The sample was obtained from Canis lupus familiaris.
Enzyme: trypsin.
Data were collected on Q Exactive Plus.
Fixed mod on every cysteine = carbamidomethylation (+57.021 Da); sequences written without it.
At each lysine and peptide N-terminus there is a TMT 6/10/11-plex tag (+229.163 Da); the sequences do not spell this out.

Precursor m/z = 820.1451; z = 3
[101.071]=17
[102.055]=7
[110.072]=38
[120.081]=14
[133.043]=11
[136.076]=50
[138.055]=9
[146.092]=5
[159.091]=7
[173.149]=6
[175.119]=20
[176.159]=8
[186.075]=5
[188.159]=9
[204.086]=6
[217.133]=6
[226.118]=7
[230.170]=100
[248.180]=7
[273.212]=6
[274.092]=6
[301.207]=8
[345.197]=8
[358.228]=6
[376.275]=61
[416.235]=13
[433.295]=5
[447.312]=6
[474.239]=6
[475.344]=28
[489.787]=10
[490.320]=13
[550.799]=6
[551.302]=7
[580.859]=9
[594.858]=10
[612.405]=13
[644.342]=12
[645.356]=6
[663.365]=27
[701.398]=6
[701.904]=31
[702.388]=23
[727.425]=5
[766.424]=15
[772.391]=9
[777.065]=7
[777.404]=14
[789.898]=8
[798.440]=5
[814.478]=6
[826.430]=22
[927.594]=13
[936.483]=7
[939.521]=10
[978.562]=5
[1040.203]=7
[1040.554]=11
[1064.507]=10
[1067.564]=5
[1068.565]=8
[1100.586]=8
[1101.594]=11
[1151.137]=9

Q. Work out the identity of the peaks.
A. 101.071 [immonium Q]; 102.055 [immonium E]; 120.081 [immonium F]; 230.170 [whole tag]; 345.197 [b1]; 376.275 [y1]; 474.239 [b2]; 475.344 [y2]; 489.787 [b4 2+]; 594.858 [b6 2+]; 701.904 [b8 2+]; 766.424 [b9 2+]; 978.562 [b4]

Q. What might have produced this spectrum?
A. DEFKPLVDEPQNLVK
Assignment confidence: confident, 99%

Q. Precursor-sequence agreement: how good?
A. Referenced to the computed m/z of 820.1435, the error is +1.9 ppm.

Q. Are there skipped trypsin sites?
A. It has none.

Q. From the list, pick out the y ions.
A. y1 and y2.